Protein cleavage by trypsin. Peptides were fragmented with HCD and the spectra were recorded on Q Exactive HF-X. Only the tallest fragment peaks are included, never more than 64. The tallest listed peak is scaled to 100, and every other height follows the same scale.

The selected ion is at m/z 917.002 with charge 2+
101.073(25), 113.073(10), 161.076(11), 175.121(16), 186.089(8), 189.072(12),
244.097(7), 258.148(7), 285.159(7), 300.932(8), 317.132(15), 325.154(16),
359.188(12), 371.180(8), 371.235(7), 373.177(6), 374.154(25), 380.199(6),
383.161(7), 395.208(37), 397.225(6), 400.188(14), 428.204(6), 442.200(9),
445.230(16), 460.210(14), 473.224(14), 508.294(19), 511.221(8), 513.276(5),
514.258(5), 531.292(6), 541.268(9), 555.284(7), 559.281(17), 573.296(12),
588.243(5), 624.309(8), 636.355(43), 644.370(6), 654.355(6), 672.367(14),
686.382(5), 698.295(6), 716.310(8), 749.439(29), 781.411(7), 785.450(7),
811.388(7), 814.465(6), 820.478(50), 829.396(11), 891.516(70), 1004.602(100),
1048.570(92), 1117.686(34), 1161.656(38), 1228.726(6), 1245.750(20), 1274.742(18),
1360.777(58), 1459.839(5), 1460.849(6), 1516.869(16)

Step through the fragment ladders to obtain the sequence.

Charge 2+ and m/z 917.002 put the neutral mass of the precursor at 1831.989 Da.

From a start of water plus a proton (19.018), the y ions read from the C-terminal end:
y1 175.121: +156.103 = R
y3 395.208: +220.087 = a gap consistent with G + Y
y4 508.294: +113.086 = L/I
y5 636.355: +128.061 = Q
y6 749.439: +113.084 = L/I
y7 820.478: +71.039 = A
y8 891.516: +71.038 = A
y9 1004.602: +113.086 = L/I
y10 1117.686: +113.084 = L/I
y11 1245.750: +128.064 = Q
y12 1360.777: +115.027 = D
y13 1459.839: +99.062 = V
y14 1516.869: +57.030 = G
Subtracting the last y ion from MH+: 316.13 = a gap (residues unknown)

From a start of one proton (1.007), the b ions read from the N-terminal end:
b2 189.072: +188.065 = a gap consistent with G + M, or S + T
b3 317.132: +128.060 = Q
b4 374.154: +57.022 = G
b5 473.224: +99.070 = V
b7 716.310: +243.086 = a gap consistent with D + Q, or E + N, or G + W
b8 829.396: +113.086 = L/I

That gives [188.065 Da]QGVDQLLAALQL[220.087 Da]R; these steps do not settle the rest. Any L could be I.

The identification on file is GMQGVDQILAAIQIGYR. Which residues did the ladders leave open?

Gap 188.065 -> GM (188.062)
Gap 220.087 -> GY (220.085)
The peptide's calculated mass is 1831.961 Da.

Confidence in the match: 99%
Marked peaks: 175.121 [y1], 395.208 [y3], 508.294 [y4], 636.355 [y5], 749.439 [y6], 820.478 [y7], 891.516 [y8], 1004.602 [y9], 1117.686 [y10], 1245.750 [y11], 1360.777 [y12], 1459.839 [y13], 1516.869 [y14], 189.072 [b2], 317.132 [b3], 374.154 [b4], 473.224 [b5], 716.310 [b7], 829.396 [b8], 1228.726 [y11-17], 698.295 [b7-18], 811.388 [b8-18], 161.076 [a2], 445.230 [a5], 186.089 [internal QG], 244.097 [internal DQ], 285.159 [internal QGV], 400.188 [internal QGVD], 101.073 [imm Q], 1460.849 [y13 isotope]